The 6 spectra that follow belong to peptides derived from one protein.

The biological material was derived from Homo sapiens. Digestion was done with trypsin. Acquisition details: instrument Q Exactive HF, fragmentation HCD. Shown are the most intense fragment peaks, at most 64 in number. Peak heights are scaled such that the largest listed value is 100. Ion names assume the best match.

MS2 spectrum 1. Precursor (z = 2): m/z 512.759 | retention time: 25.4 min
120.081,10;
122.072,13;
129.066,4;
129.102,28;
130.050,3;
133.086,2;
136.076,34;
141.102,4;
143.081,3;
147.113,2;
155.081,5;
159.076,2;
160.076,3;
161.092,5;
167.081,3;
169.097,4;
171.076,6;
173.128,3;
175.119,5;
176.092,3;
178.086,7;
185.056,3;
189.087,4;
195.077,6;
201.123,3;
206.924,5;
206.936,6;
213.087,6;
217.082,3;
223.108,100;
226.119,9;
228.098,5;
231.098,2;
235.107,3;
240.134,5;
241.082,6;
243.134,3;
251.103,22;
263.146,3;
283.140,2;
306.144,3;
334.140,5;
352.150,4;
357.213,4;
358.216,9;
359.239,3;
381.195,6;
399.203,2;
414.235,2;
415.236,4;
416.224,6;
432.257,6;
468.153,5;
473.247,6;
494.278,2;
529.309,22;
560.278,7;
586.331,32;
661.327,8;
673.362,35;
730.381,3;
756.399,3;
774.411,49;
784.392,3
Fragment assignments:
432.257  y4
529.309  y5
586.331  y6
673.362  y7
774.411  y8
251.103  b2
352.150  b3
756.399  y8-H2O
334.140  b3-H2O
223.108  a2
155.081  internal GP
161.092  internal TS-CO
171.076  internal TS-H2O
189.087  internal TS
136.076  Y immonium
Ranked matches:
- SYTSGPGSRI - high, 99%

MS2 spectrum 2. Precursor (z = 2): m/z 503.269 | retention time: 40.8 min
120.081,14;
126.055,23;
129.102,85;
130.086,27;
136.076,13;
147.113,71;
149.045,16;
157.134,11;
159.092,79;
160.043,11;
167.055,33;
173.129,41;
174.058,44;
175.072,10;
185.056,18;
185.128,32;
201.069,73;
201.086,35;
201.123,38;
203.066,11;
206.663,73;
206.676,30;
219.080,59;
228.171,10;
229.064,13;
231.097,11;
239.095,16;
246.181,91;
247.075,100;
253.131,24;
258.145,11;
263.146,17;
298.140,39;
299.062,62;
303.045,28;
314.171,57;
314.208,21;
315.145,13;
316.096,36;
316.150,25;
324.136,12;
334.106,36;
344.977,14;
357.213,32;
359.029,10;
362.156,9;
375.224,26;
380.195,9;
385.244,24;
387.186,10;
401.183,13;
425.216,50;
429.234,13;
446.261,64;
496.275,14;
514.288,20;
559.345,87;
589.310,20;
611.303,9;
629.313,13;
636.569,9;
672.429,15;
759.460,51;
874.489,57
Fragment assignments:
147.113  y1
246.181  y2
375.224  y3
446.261  y4
559.345  y5
672.429  y6
759.460  y7
874.489  y8
247.075  b2
334.106  b3
129.102  y1-H2O
130.086  y1-NH3
228.171  y2-H2O
357.213  y3-H2O
429.234  y4-NH3
229.064  b2-H2O
316.096  b3-H2O
219.080  a2
298.140  internal DSI-H2O
314.171  internal IAE
314.208  internal SII
316.150  internal DSI
385.244  internal SIIA
Ranked matches:
- MDSIIAEVK - high, 99%

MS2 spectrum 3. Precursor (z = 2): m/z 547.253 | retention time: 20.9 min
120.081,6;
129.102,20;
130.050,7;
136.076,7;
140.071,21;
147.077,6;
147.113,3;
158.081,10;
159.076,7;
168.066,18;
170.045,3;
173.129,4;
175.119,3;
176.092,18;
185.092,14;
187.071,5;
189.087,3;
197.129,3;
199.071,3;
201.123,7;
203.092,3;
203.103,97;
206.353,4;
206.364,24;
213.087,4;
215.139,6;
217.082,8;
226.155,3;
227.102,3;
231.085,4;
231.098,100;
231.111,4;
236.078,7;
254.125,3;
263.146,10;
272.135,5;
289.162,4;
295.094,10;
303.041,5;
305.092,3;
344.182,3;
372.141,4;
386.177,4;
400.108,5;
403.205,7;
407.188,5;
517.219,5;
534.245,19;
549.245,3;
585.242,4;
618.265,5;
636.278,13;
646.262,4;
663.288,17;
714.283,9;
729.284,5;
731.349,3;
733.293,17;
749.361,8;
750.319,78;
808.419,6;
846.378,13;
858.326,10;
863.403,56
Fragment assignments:
289.162  y2
403.205  y3
534.245  y4
663.288  y5
750.319  y6
863.403  y7
231.098  b2
344.182  b3
272.135  y2-NH3
386.177  y3-NH3
517.219  y4-NH3
646.262  y5-NH3
733.293  y6-NH3
846.378  y7-NH3
213.087  b2-H2O
203.103  a2
173.129  internal IS-CO
189.087  internal SE-CO
199.071  internal SE-H2O
201.123  internal IS
217.082  internal SE
Ranked matches:
- TEISEMNRN - high, 99%

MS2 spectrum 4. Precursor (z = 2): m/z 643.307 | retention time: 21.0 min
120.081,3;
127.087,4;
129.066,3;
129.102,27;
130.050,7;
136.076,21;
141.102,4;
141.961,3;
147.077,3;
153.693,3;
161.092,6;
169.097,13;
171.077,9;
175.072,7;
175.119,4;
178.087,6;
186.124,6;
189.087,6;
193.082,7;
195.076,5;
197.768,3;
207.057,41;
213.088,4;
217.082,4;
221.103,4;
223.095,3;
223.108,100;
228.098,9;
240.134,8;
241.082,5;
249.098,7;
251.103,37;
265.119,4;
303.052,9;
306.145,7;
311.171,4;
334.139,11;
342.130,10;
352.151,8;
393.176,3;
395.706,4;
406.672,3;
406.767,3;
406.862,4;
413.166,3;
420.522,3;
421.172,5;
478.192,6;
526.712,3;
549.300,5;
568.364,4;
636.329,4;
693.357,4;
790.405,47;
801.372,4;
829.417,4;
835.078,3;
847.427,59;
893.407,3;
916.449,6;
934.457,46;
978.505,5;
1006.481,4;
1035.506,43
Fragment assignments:
193.082  y2
549.300  y5
636.329  y6
693.357  y7
790.405  y8
395.706  y8++
847.427  y9
934.457  y10
1035.506  y11
251.103  b2
352.151  b3
893.407  b9
175.072  y2-H2O
829.417  y9-H2O
916.449  y10-H2O
334.139  b3-H2O
421.172  b4-H2O
478.192  b5-H2O
223.108  a2
161.092  internal TS-CO
171.077  internal TS-H2O
189.087  internal TS
265.119  internal YT
136.076  Y immonium
Ranked matches:
- SYTSGPGSRISSS - high, 99%

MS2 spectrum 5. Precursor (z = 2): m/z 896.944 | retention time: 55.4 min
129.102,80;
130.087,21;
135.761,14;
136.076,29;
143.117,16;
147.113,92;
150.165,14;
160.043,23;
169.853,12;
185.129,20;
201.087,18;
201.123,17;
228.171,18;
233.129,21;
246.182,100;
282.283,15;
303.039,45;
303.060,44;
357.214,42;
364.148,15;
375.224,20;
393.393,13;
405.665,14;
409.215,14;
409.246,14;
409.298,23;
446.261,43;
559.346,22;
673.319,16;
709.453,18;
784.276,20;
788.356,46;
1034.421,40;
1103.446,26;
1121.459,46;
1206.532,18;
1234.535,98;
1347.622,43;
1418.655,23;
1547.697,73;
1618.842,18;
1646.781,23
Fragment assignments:
147.113  y1
246.182  y2
375.224  y3
446.261  y4
559.346  y5
673.319  b6
788.356  b7
1034.421  b9
1121.459  b10
1234.535  b11
1347.622  b12
1418.655  b13
1547.697  b14
1646.781  b15
129.102  y1-H2O
130.087  y1-NH3
228.171  y2-H2O
357.214  y3-H2O
1103.446  b10-H2O
185.129  internal IA
201.087  internal AE
201.123  internal SL
Ranked matches:
- DNSRSLDMDSIIAEVK - high, 99%

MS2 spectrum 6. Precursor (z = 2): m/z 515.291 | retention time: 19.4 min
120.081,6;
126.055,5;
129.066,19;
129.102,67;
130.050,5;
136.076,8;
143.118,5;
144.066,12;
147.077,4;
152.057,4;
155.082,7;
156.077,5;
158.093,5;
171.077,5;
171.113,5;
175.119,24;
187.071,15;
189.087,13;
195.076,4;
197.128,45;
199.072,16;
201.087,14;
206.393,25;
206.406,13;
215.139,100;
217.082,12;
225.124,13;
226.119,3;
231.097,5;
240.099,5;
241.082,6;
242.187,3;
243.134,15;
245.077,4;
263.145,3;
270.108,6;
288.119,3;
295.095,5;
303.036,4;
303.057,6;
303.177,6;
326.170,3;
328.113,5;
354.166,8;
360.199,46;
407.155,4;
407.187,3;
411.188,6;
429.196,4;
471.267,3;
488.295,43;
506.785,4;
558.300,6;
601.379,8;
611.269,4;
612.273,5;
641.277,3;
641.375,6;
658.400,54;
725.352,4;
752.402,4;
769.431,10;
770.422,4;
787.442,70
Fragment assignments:
175.119  y1
303.177  y2
360.199  y3
488.295  y4
601.379  y5
658.400  y6
787.442  y7
243.134  b2
429.196  b4
158.093  y1-NH3
471.267  y4-NH3
641.375  y6-NH3
769.431  y7-H2O
770.422  y7-NH3
225.124  b2-H2O
354.166  b3-H2O
411.188  b4-H2O
215.139  a2
143.118  internal GL-CO
171.113  internal GL
187.071  internal EG
242.187  internal LK
Ranked matches:
- EIEGLKGQR - high, 99%

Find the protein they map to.
Keratin, type II cytoskeletal 8 (KRT8, P05787).

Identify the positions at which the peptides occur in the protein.
SYTSGPGSRI (24-33), SYTSGPGSRISSS (24-36), DNSRSLDMDSIIAEVK (249-264), MDSIIAEVK (256-264), TEISEMNRN (305-313), EIEGLKGQR (320-328).

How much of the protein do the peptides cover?
Of the 483 residues in the protein, the peptides cover 47, or 10%.